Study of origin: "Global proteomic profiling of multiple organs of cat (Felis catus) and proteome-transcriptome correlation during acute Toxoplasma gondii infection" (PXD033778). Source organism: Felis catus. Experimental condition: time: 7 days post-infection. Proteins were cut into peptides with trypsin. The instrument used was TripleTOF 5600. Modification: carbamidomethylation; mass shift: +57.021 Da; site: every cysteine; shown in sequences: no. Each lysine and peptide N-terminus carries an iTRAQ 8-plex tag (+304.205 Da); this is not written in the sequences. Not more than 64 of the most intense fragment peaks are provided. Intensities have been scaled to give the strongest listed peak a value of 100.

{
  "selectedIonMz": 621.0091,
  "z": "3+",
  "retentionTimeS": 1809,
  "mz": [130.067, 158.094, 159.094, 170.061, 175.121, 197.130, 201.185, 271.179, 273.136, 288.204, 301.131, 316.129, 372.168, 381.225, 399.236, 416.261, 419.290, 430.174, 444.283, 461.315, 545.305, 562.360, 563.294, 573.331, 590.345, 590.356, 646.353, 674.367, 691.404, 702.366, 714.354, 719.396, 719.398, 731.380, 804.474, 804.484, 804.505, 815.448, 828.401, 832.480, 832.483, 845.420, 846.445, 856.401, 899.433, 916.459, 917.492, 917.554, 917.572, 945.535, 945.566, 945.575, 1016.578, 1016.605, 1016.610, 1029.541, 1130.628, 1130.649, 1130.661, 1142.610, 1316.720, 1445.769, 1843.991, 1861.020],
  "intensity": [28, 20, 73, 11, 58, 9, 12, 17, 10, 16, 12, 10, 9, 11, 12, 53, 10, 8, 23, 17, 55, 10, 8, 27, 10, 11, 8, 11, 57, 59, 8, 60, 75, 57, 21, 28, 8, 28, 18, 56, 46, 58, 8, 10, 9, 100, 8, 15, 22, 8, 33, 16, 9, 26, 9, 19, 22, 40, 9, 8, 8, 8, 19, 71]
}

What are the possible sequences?
REELIANWEQIR, 0.99

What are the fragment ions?
158.094 y(1)-17; 159.094 immonium W; 175.121 y(1); 271.179 y(2)-17; 273.136 int NW-28; 288.204 y(2); 301.131 int NW; 316.129 int WE; 372.168 int ANW; 399.236 y(3)-17; 416.261 y(3); 430.174 int NWE; 461.315 b(1); 545.305 y(4); 562.360 a(2); 573.331 b(2)-17; 590.356 b(2); 691.404 a(3); 702.366 b(3)-17; 714.354 y(5)-17; 719.398 b(3); 731.380 y(5); 804.484 a(4); 815.448 b(4)-17; 828.401 y(6)-17; 832.483 b(4); 845.420 y(6); 899.433 y(7)-17; 916.459 y(7); 917.572 a(5); 945.566 b(5); 1016.605 b(6); 1029.541 y(8); 1130.649 b(7); 1142.610 y(9); 1316.720 b(8); 1445.769 b(9); 1861.020 precursor

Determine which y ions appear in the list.
y1, y2, y3, y4, y5, y6, y7, y8 and y9.